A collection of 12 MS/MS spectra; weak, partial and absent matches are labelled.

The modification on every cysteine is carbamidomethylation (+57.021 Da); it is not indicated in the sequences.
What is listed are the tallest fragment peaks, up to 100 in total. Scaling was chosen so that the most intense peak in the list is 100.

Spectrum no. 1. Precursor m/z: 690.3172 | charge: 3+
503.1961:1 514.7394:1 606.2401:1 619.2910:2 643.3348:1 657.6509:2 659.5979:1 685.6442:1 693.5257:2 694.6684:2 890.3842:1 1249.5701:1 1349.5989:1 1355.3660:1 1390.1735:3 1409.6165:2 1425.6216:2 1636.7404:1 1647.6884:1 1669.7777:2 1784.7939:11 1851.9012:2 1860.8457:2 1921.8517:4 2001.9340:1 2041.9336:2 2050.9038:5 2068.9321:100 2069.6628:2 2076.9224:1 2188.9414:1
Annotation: 1409.6165 y12, 1669.7777 y14, 1784.7939 y15, 1921.8517 y16, 890.3842 b15-H2O²⁺
Suggested sequence: FHDFLGDSWGILFSHPR with a potassium ion in place of a proton (+37.956 Da); the site is not settled, probability 40%; alternatively something unlisted, probability 60%

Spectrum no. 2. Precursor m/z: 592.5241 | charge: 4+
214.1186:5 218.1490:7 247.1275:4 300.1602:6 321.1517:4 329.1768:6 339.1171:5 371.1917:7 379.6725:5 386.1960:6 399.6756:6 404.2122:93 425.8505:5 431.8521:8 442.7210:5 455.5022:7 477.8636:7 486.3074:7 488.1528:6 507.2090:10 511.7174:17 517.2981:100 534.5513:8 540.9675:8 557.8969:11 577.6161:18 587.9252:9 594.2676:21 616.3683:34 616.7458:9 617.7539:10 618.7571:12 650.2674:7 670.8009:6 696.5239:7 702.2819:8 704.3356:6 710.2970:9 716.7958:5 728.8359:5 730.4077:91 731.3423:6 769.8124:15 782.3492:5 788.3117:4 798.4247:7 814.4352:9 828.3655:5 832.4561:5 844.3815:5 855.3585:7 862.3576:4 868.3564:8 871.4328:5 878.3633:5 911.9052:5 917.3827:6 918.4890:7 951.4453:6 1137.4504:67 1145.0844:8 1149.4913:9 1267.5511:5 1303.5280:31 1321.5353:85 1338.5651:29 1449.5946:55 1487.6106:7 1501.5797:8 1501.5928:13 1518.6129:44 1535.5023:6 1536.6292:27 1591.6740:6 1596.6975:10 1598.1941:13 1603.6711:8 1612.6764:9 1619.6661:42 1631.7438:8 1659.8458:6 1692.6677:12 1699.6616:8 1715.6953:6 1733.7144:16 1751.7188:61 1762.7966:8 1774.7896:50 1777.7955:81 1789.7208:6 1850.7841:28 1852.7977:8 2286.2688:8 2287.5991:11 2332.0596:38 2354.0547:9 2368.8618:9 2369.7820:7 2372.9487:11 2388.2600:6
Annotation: nothing assigned
Suggested sequence: unknown

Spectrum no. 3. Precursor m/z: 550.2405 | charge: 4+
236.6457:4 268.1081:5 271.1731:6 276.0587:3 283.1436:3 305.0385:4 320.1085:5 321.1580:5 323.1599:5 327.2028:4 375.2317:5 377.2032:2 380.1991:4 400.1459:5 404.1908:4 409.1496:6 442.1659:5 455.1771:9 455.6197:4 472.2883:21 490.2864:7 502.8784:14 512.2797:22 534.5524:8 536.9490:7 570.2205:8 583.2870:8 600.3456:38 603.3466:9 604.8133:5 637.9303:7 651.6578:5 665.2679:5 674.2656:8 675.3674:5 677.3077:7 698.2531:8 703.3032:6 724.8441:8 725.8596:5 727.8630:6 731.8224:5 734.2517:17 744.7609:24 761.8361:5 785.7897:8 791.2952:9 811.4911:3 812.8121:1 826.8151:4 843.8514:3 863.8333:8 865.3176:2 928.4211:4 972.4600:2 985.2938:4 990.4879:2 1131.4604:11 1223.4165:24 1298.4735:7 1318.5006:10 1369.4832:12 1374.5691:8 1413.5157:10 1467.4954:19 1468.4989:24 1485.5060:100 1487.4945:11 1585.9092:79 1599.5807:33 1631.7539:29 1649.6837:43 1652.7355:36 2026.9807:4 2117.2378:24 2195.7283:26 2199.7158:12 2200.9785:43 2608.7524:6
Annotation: 375.2317 y3, 472.2883 y4, 236.6457 y4²⁺, 600.3456 y6, 1374.5691 y12, 380.1991 b3, 1223.4165 b10, 1485.5060 b12, 863.8333 b15²⁺, 271.1731 y2-NH3, 512.2797 y5-NH3, 843.8514 y15-H2O²⁺, 1467.4954 b12-H2O, 1468.4989 b12-NH3, 734.2517 b12-H2O²⁺, 791.2952 b13-NH3²⁺, 826.8151 b14-NH3²⁺
Suggested sequence: EHINLGCDMDFDIAGPSIR and a potassium ion in place of a proton (+37.956 Da), position not fixed by the fragments, probability 40%; alternatively something unlisted, probability 60%

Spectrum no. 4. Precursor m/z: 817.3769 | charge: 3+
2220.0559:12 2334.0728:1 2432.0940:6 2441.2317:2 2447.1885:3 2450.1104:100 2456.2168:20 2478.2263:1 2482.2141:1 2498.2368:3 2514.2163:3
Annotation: 2220.0559 y21, 2450.1104 precursor
Suggested sequence: DDPSQSANVLGEAQKLNDSQAPK and a calcium ion in place of two protons (+37.947 Da), position not fixed by the fragments, probability 40%; alternatively something unlisted, probability 60%

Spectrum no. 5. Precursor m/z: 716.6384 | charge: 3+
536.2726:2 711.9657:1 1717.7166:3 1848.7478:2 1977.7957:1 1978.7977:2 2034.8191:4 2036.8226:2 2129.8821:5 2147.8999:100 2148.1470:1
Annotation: 536.2726 y4, 1717.7166 y14, 1848.7478 y15, 1977.7957 y16, 2034.8191 y17, 2147.8999 precursor, 1978.7977 y16 13C
Suggested sequence: LGEMWNNTAADDKQPYEK with a calcium ion in place of two protons (+37.947 Da) (unlocalised), probability 40%; alternatively something unlisted, probability 60%

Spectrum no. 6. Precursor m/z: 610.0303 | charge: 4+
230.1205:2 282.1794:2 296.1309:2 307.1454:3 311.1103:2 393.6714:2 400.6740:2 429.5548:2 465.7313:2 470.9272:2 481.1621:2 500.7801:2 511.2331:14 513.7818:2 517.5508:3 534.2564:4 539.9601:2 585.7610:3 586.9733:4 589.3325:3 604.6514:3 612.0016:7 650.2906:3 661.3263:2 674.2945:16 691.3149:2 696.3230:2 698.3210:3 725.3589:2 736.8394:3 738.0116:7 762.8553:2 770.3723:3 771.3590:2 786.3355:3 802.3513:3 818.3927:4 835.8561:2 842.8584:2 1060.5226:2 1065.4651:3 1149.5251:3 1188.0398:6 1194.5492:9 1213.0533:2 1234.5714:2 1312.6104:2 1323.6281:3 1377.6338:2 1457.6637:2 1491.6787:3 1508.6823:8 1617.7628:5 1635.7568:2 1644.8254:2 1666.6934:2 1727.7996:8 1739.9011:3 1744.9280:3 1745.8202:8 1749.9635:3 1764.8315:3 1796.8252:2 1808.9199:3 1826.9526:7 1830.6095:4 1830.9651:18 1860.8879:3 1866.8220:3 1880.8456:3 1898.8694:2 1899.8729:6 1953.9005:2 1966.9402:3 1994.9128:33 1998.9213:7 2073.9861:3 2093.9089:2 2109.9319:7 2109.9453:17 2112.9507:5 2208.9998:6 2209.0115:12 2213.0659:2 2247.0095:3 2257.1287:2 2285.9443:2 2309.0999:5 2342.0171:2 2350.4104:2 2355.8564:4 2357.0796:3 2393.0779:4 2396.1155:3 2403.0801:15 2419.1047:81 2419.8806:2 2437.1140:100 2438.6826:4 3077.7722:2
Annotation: 307.1454 y2, 511.2331 y4, 674.2945 y5, 802.3513 y6, 465.7313 y7²⁺, 1508.6823 y12, 1796.8252 y14, 1994.9128 y16, 2109.9453 y17, 2209.0115 y18, 1635.7568 b14, 818.3927 b14²⁺, 1377.6338 y11-NH3, 1491.6787 y12-NH3, 1880.8456 y15-NH3, 1617.7628 b14-H2O, 1745.8202 b15-H2O, 2112.9507 b18-H2O, 2437.1140 precursor
Suggested sequence: EVVDPTKCNLLAEKQYGFCK plus a calcium ion in place of two protons (+37.947 Da), site not determined, probability 90%

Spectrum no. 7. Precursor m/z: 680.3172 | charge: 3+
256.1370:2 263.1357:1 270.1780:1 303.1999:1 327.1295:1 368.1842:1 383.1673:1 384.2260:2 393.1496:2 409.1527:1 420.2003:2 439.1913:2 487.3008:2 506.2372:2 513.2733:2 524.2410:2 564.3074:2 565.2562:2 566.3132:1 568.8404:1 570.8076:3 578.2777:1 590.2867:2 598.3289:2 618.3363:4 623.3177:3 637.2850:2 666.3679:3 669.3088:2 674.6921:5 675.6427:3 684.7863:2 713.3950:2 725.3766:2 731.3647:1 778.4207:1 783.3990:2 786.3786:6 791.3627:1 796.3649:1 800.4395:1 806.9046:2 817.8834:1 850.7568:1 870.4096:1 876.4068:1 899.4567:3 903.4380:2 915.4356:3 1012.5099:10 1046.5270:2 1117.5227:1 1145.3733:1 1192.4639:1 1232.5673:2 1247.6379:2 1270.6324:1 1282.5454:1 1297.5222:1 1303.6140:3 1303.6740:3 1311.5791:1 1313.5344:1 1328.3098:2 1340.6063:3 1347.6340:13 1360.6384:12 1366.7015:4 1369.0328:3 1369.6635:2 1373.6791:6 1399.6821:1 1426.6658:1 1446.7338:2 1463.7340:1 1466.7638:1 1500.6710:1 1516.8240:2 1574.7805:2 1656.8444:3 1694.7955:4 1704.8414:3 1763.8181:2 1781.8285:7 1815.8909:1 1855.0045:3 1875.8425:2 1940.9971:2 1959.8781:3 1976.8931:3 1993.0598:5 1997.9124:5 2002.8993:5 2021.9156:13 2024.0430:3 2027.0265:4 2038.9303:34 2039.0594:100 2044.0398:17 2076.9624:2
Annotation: 487.3008 y4, 731.3647 y6, 1373.6791 y11, 791.3627 y13²⁺, 1694.7955 y14, 1781.8285 y15, 598.3289 y5-H2O, 876.4068 y7-H2O, 1763.8181 y15-H2O, 327.1295 b3-H2O, 2038.9303 precursor
Suggested sequence: EQSLDALQTHYDELQAR, carrying a sodium ion in place of a proton (+21.982 Da) at an undetermined site, probability 40%; alternatively something unlisted, probability 60%

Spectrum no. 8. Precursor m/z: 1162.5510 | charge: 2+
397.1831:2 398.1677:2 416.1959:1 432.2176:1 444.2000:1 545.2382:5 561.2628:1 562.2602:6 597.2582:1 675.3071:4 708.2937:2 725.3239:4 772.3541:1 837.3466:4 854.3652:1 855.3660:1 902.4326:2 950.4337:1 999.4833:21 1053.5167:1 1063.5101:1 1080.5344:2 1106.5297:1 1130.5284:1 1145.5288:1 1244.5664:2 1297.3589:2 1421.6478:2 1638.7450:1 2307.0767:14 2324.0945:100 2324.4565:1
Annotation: 432.2176 y3, 561.2628 y4, 675.3071 y5, 902.4326 y7, 999.4833 y8, 1130.5284 y9, 1244.5664 y10, 562.2602 b5, 725.3239 b6, 854.3652 b7, 1080.5344 b9, 397.1831 b4-H2O, 398.1677 b4-NH3, 545.2382 b5-NH3, 708.2937 b6-NH3, 837.3466 b7-NH3, 1063.5101 b9-NH3, 2324.0945 precursor
Suggested sequence: QQSAFYEILNMPNLNEEQR, probability 99%

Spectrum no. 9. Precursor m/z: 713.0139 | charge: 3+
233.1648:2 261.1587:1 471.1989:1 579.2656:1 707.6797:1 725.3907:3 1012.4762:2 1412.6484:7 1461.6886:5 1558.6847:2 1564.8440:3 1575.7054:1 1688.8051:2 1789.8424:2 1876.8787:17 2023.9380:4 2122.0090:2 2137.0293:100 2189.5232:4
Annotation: 725.3907 y6, 1575.7054 y13, 1688.8051 y14, 1789.8424 y15, 1876.8787 y16, 2023.9380 y17, 1012.4762 y17²⁺, 261.1587 b2, 1412.6484 b12, 1558.6847 y13-NH3, 233.1648 a2, 2137.0293 precursor
Suggested sequence: LFSTLDPELMLNPENLPR with a calcium ion in place of two protons (+37.947 Da); the site is not settled, probability 40%; alternatively something unlisted, probability 60%

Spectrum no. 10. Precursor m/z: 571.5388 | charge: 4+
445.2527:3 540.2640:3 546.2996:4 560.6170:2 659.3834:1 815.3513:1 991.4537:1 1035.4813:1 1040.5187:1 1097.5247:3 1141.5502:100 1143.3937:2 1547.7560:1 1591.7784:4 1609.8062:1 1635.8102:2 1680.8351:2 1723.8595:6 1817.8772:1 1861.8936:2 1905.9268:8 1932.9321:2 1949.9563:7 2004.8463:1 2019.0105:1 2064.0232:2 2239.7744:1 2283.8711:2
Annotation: nothing assigned
Suggested sequence: unknown

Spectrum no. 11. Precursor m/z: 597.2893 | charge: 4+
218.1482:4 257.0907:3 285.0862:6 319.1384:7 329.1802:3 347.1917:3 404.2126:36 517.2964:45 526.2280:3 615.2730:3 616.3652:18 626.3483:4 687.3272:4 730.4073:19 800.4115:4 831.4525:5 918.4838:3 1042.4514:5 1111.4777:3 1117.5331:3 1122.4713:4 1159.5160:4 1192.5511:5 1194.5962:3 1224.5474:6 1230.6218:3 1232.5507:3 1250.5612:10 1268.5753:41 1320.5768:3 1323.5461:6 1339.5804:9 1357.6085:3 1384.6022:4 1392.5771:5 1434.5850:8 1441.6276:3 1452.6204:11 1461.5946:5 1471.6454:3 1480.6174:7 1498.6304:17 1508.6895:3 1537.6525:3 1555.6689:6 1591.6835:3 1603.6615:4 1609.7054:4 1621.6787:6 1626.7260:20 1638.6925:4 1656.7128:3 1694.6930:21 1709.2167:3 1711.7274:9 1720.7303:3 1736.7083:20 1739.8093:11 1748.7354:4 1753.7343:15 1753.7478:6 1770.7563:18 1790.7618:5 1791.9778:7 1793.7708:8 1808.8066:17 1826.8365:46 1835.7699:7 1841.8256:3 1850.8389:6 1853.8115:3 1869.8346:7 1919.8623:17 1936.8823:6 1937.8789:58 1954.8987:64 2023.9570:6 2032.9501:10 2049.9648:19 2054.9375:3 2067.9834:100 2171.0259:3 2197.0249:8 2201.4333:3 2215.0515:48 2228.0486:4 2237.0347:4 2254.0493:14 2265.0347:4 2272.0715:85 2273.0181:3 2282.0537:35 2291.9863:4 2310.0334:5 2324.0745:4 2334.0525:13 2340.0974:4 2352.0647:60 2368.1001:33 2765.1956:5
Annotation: 218.1482 y2, 347.1917 y3, 404.2126 y4, 517.2964 y5, 616.3652 y6, 730.4073 y7, 831.4525 y8, 918.4838 y9, 1230.6218 y12, 1498.6304 y14, 1626.7260 y15, 1739.8093 y16, 1826.8365 y17, 1954.8987 y18, 2067.9834 y19, 2215.0515 y20, 2272.0715 y21, 319.1384 b3, 1555.6689 b14, 1656.7128 b15, 1770.7563 b16, 1869.8346 b17, 329.1802 y3-H2O, 1480.6174 y14-H2O, 1609.7054 y15-NH3, 1936.8823 y18-H2O, 1937.8789 y18-NH3, 2049.9648 y19-H2O, 2197.0249 y20-H2O, 2254.0493 y21-H2O, 1323.5461 b12-NH3, 1537.6525 b14-H2O, 1638.6925 b15-H2O, 1753.7478 b16-NH3, 1841.8256 a17, 615.2730 internal PSQSTN
Suggested sequence: NGFIQSLKDDPSQSTNVLGEAK + a potassium ion in place of a proton (+37.956 Da) (site open), probability 90%

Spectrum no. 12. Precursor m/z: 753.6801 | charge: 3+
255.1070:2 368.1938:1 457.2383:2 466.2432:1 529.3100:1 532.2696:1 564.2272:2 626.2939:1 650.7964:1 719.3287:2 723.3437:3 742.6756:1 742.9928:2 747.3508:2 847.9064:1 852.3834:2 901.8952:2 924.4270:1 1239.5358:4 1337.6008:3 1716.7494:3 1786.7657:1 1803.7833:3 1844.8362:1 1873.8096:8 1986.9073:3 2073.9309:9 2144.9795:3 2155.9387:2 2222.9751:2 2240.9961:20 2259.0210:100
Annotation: 466.2432 y3, 723.3437 y5, 852.3834 y6, 901.8952 y15²⁺, 1873.8096 y16, 1986.9073 y17, 2073.9309 y18, 2144.9795 y19, 457.2383 b5, 255.1070 b3-H2O, 368.1938 b4-H2O, 2259.0210 precursor
Suggested sequence: NASLASSNNDLQVAEEQYQR and a sodium ion in place of a proton (+21.982 Da), position not fixed by the fragments, probability 40%; alternatively something unlisted, probability 60%

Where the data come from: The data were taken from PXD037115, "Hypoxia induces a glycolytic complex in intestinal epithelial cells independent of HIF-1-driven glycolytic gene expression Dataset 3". Source organism: Homo sapiens. The study asks how hypoxia promotes glycolysis beyond HIF-1-driven transcription of glycolytic enzymes. Rate-limiting glycolytic enzymes were immunoprecipitated from Caco-2 intestinal epithelial cells kept in normoxia or hypoxia (1% O2), and their interactomes were analysed by mass spectrometry. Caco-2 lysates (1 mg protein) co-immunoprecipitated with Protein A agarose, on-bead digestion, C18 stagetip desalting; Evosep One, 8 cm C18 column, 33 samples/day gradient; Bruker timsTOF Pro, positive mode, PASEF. Enzymatic digestion was performed using trypsin. The peak lists were processed by MaxQuant, which moves fragments of known charge to their 1+ m/z.